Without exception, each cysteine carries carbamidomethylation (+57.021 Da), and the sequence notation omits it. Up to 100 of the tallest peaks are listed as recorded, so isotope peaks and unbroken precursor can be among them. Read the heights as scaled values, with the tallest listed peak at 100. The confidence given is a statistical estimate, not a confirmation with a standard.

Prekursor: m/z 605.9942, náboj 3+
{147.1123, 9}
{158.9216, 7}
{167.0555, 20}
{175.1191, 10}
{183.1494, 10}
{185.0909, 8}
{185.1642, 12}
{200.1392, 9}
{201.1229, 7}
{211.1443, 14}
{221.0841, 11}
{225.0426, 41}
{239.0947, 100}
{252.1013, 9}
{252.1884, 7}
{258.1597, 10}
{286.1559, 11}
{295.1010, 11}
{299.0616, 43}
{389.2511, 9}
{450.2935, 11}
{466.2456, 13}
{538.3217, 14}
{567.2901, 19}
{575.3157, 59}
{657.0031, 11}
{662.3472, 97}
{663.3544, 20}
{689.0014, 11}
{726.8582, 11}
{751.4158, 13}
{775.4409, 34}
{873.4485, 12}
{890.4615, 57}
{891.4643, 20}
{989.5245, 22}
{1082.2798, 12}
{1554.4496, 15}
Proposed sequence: VWSMPLIVDLSGEITR
P(correct): 99%
Other candidates: n/a
Modifications: none
Theoretical neutral mass: 1814.9601 Da
Mass error: +0.4 ppm
Share of listed intensity explained: 45%
From protein: Exonuclease (B9G79_03680, A0A1Z3ND36)
Protein positions: 178-193
Species: Bdellovibrio bacteriovorus
Order not fixed by the main ion series: V1-W2, S3-I7, D9-L10, G12-E13, I14-T15
Annotated peaks: 175.1191 y1 | 389.2511 y3 | 575.3157 y5 | 662.3472 y6 | 890.4615 y8 | 989.5245 y9 | 286.1559 b2 | 258.1597 a2 | 183.1494 internal-PL-CO | 201.1229 internal-LS | 211.1443 internal-PL | 538.3217 internal-PLIVD | 663.3544 y6 isotope | 891.4643 y8 isotope

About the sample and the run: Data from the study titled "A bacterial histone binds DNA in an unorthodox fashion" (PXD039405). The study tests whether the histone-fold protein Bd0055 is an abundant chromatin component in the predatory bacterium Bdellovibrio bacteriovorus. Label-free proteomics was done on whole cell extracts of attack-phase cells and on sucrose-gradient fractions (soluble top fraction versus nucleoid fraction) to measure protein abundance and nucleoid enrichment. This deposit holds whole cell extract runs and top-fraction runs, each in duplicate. The digesting enzyme was trypsin. Fragmented by HCD.